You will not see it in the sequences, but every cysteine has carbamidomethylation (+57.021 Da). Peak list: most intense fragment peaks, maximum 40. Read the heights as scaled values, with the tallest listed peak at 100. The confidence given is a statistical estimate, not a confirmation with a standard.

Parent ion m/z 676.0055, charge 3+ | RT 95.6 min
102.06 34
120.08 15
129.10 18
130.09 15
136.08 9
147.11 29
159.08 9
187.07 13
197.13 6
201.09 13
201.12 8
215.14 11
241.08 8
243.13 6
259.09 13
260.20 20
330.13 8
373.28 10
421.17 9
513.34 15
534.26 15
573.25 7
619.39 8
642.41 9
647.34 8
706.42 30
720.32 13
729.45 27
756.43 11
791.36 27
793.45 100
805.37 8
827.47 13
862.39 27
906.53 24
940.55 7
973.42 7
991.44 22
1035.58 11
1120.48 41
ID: GEEKEFAAEEISSM[+15.9949]VLIK (prob. 0.99)
Mods: oxidation on M14
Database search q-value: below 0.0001
Order not fixed by the main ion series: G1-E2, E3-E5, M14-V15
Marked peaks: 793.45 y7, 1120.48 b10, 102.06 imm. E, 706.42 y6, 147.11 y1, 729.45 y7-CH4SO, 862.39 b8, 791.36 b7, 906.53 y8, 991.44 b9, 260.20 y2, 129.10 y1-H2O, 120.08 imm. F, 130.09 y1-NH3, 534.26 int(EKEF), 201.09 int(AE), 187.07 b2, 259.09 int(EE), 720.32 b6, 1035.58 y9, 215.14 int(EI-CO), 373.28 y3, 159.08 a2, 421.17 int(SSM[+15.9949]V), 330.13 int(AEE), 201.12 int(IS), 241.08 int(EE-H2O), 619.39 y5, 573.25 b5, 973.42 b9-H2O, 243.13 int(EI)
Probably mixed in: EM[+15.9949]LEHLESVLANEPVAVK, 3+, precursor 675.35. Ions: 513.34 y5, 756.43 y7, 827.47 y8, 940.55 y9

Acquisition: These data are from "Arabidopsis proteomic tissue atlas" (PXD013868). The sample derives from Arabidopsis thaliana. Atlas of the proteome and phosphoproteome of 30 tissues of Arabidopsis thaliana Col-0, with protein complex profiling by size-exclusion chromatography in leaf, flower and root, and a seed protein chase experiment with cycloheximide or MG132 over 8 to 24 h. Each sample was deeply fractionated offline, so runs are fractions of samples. Experimental condition: strain: Columbia-0; genotype: wild type. The digest was prepared with trypsin. The spectra come from Q Exactive HF, and fragmentation was by HCD.